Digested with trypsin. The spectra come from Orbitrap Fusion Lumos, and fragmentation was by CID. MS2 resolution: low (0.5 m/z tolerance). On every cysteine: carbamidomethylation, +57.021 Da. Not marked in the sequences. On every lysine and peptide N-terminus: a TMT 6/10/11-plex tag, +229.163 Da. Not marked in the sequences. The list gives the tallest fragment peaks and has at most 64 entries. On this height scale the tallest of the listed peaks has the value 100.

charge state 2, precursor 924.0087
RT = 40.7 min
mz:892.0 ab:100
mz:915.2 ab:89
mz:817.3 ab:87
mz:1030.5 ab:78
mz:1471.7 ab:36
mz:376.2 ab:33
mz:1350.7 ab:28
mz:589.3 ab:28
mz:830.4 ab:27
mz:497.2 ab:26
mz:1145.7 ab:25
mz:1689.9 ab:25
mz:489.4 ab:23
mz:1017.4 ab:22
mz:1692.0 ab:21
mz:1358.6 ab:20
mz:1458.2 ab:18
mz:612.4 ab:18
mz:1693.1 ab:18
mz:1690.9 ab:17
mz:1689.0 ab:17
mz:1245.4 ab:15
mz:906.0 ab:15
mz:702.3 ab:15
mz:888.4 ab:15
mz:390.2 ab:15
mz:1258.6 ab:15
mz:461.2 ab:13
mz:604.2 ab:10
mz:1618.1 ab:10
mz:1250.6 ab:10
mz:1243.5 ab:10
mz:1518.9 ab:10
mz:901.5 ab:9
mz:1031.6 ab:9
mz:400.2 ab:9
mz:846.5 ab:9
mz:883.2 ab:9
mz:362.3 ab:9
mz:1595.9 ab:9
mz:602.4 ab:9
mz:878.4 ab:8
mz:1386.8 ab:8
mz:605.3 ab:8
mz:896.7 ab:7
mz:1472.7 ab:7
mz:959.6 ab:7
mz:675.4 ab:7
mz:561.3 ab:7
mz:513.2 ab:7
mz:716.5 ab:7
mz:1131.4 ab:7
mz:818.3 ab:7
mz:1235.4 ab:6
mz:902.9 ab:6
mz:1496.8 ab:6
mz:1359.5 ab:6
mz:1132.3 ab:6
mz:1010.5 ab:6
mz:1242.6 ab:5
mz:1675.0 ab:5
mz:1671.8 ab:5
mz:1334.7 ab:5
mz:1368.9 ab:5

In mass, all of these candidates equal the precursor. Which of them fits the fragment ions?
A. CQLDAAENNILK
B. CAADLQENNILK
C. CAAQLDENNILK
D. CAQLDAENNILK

Answer: D, CAQLDAENNILK. The matched b and y ions number 16 for A, 16 for B, 16 for C and 22 for D.

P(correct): 0.99
Fragment annotation:
| m/z | ion |
|---|---|
| 362.3 | a(1) |
| 376.2 | y(1) |
| 390.2 | b(1) |
| 461.2 | b(2) |
| 489.4 | y(2) |
| 561.3 | a(3) |
| 589.3 | b(3) |
| 602.4 | y(3) |
| 702.3 | b(4) |
| 716.5 | y(4) |
| 817.3 | b(5) |
| 818.3 | b(5) iso1 |
| 830.4 | y(5) |
| 888.4 | b(6) |
| 915.2 | prec-H2O^2+ |
| 959.6 | y(6) |
| 1017.4 | b(7) |
| 1030.5 | y(7) |
| 1031.6 | y(7) iso1 |
| 1131.4 | b(8) |
| 1132.3 | b(8) iso1 |
| 1145.7 | y(8) |
| 1245.4 | b(9) |
| 1258.6 | y(9) |
| 1358.6 | b(10) |
| 1359.5 | b(10) iso1 |
| 1368.9 | y(10)-H2O |
| 1386.8 | y(10) |
| 1471.7 | b(11) |
| 1472.7 | b(11) iso1 |